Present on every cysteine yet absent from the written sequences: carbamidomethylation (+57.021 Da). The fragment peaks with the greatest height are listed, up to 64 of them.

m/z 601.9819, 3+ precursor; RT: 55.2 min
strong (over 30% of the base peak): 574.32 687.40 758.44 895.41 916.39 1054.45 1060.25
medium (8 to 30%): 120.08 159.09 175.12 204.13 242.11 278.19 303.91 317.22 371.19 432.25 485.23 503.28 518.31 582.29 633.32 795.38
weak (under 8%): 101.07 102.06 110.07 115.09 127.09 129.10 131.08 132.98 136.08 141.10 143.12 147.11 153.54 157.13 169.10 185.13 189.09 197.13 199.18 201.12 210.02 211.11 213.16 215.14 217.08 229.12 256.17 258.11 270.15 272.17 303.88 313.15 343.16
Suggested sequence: SATASTVDEALAIAADIGK, very likely, 90%
PTMs: none; Monoisotopic mass: 1802.9262 Da; Error: -1.3 ppm; Intensity explained: 50%; Bonds covered: 8 of 18; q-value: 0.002
Assigned peaks: 147.11 (y1), 204.13 (y2), 317.22 (y3), 432.25 (y4), 503.28 (y5), 574.32 (y6), 687.40 (y7), 758.44 (y8), 129.10 (y1-H2O), 242.11 (b3-H2O), 313.15 (b4-H2O), 131.08 (a2), 157.13 (internal-AL-CO), 185.13 (internal-AL), 189.09 (internal-ST), 201.12 (internal-TV), 229.12 (internal-DI), 256.17 (internal-ALA), 258.11 (internal-AAD), 371.19 (internal-IAAD), 102.06 (imm E)

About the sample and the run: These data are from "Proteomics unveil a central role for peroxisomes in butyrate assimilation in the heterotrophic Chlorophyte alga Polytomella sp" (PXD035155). Sample source (organism): Polytomella sp. SAG 198.80. Sample details: strain: SAG 198.80; material: cells; medium: HBP medium with butyrate (1 gC/L); time: exponential growth phase. The sample was digested using trypsin. Source instrument: Q Exactive HF.